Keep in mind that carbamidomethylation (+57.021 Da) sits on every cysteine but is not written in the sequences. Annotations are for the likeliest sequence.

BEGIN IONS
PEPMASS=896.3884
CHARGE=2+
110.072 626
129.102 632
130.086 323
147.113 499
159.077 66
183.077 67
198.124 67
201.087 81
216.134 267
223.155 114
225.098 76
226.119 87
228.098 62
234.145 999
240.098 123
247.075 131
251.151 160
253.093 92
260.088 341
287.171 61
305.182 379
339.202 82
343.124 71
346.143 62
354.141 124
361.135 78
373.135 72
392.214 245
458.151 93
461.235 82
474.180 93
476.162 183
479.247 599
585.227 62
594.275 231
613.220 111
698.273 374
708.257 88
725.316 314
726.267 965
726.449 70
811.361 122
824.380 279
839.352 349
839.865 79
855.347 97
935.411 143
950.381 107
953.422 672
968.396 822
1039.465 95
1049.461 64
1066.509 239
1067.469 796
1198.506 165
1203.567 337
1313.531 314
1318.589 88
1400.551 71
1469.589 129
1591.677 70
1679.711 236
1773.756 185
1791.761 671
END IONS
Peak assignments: y2 234.145 | b7 726.267 | b9 968.396 | b10 1067.469 | y9 953.422 | p 1791.761 | y1-H2O 129.102 | Imm-H 110.072 | y5 479.247 | y1 147.113 | y3 305.182 | a7 698.273 | b8 839.352 | int SGD 260.088 | y11 1203.567 | y1-NH3 130.086 | y7 725.316 | b12 1313.531 | y8 824.380 | y2-H2O 216.134 | y4 392.214 | y10 1066.509 | y6 594.275 | b11 1198.506 | int HI 251.151 | y9-H2O 935.411 | int MD 247.075 | b14-H2O 1469.589 | int TDH 354.141 | b3-H2O 240.098 | a8 811.361 | int HI-CO 223.155 | b9-H2O 950.381 | a10 1039.465 | b5 474.180 | int DH 253.093 | b7-H2O 708.257 | y12 1318.589 | y5-H2O 461.235 | b2 201.087 | y16++ 839.865 | int SGDT 361.135 | int DH-CO 225.098 | b4 373.135 | b13 1400.551 | y15 1591.677 | b2-H2O 183.077 | int SA 159.077 | b10-H2O 1049.461 | int VMD 346.143 | y3-H2O 287.171
Interpretation: (+42.01)-ASGDTDHIEVMDSSASK, very strong
Modifications: acetylation on the N-terminus; Precursor mass error: -0.3 ppm; Matched intensity: 91%; Order not fixed by the main ion series: G3-D4

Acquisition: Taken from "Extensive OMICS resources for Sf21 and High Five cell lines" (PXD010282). Species listed for the study: Spodoptera frugiperda and Trichoplusia ni. Sample conditions: strain: Sf21; material: cells; extract: tryptic peptides, high pH reversed-phase prefractionated; method: MaxQuant Andromeda peak list, HCD FTMS. Enzyme used for proteolysis: trypsin. Charge deconvolution was applied to those fragments whose charge was readable.